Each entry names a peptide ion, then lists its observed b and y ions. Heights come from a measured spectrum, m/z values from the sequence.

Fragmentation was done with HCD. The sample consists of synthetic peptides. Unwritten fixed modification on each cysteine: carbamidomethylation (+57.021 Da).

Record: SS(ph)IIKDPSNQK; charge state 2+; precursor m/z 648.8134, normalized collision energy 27
<peaks>
147.113|0.06 "y1"
275.171|0.04 "y2"
368.122|0.02 "b3"
389.214|0.02 "y3"
408.714|0.04 "y7^2+"
465.256|0.04 "y8^2+"
521.798|0.04 "y9^2+"
573.299|1.00 "y5"
688.326|0.27 "y6"
724.328|0.08 "b6"
816.421|0.27 "y7"
929.505|0.14 "y8"
</peaks>

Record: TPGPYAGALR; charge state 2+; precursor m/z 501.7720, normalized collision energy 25
<peaks>
175.119|0.04 "y1"
199.108|0.20 "b2"
256.129|0.08 "b3"
288.203|0.01 "y2"
325.685|0.02 "y6^2+"
359.240|0.02 "y3"
374.211|0.24 "y7^2+"
402.722|0.38 "y8^2+"
416.262|0.19 "y4"
451.248|1.00 "y9^2+"
487.299|0.18 "y5"
650.362|0.10 "y6"
747.415|0.13 "y7"
804.436|0.32 "y8"
901.489|0.02 "y9"
</peaks>

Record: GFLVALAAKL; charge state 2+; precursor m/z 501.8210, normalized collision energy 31
<peaks>
132.102|0.07 "y1"
205.097|0.66 "b2"
260.197|0.35 "y2"
318.181|0.85 "b3"
331.234|0.22 "y3"
343.234|0.01 "y7^2+"
399.776|0.02 "y8^2+"
402.271|0.28 "y4"
417.250|0.10 "b4"
473.310|0.02 "y9^2+"
488.287|0.08 "b5"
515.355|0.32 "y5"
586.392|1.00 "y6"
601.371|0.03 "b6"
672.408|0.03 "b7"
685.461|0.76 "y7"
743.445|0.02 "b8"
798.545|0.39 "y8"
</peaks>

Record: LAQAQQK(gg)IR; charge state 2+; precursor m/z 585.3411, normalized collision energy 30
<peaks>
175.119|0.25 "y1"
185.128|0.18 "b2"
288.203|0.20 "y2"
313.187|0.36 "b3"
384.224|0.15 "b4"
493.281|0.26 "y7^2+"
528.799|0.38 "y8^2+"
530.341|0.33 "y3"
658.399|0.43 "y4"
786.458|0.58 "y5"
857.495|1.00 "y6"
882.479|0.06 "b7"
985.554|0.41 "y7"
1056.591|0.09 "y8"
</peaks>

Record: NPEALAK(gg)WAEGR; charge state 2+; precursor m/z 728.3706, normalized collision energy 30
<peaks>
175.119|0.12 "y1"
212.103|0.47 "b2"
232.140|0.40 "y2"
341.146|0.38 "b3"
361.183|0.27 "y3"
412.183|0.55 "b4"
430.722|0.03 "y6^2+"
432.220|0.42 "y4"
466.241|0.02 "y7^2+"
522.783|0.06 "y8^2+"
525.267|0.26 "b5"
558.301|0.06 "y9^2+"
596.304|0.20 "b6"
618.299|0.84 "y5"
622.823|0.06 "y10^2+"
671.349|0.92 "y11^2+"
838.442|0.12 "b7"
860.437|0.65 "y6"
931.474|1.00 "y7"
1024.521|0.03 "b8"
1044.558|0.76 "y8"
1095.558|0.04 "b9"
1115.596|0.73 "y9"
1244.638|0.19 "y10"
</peaks>

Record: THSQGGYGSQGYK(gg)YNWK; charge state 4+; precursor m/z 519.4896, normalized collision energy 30
<peaks>
147.113|0.14 "y1"
227.606|0.03 "b4^2+"
239.114|0.37 "b2"
256.117|0.07 "b5^2+"
284.627|0.05 "b6^2+"
326.146|0.10 "b3"
333.192|0.03 "y2"
366.159|0.06 "b7^2+"
394.670|0.07 "b8^2+"
400.865|0.03 "y8^3+"
429.875|0.02 "y9^3+"
447.235|0.33 "y3"
454.204|0.09 "b4"
503.237|0.03 "y11^3+"
508.253|0.27 "y6^2+"
522.244|0.03 "y12^3+"
536.764|0.22 "y7^2+"
568.247|1.00 "b6"
600.793|0.06 "y8^2+"
610.298|0.08 "y4"
644.309|0.14 "y9^2+"
672.820|0.16 "y10^2+"
731.311|0.31 "b7"
754.352|0.06 "y11^2+"
788.332|0.31 "b8"
852.436|0.14 "y5"
875.364|0.06 "b9"
1015.500|0.08 "y6"
1072.521|0.14 "y7"
</peaks>

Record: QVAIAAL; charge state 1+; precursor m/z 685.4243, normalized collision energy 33
<peaks>
132.102|0.02 "y1"
203.139|0.11 "y2"
228.134|0.47 "b2"
274.176|0.06 "y3"
299.171|1.00 "b3"
387.260|0.03 "y4"
412.255|0.27 "b4"
483.293|0.19 "b5"
554.330|0.09 "b6"
</peaks>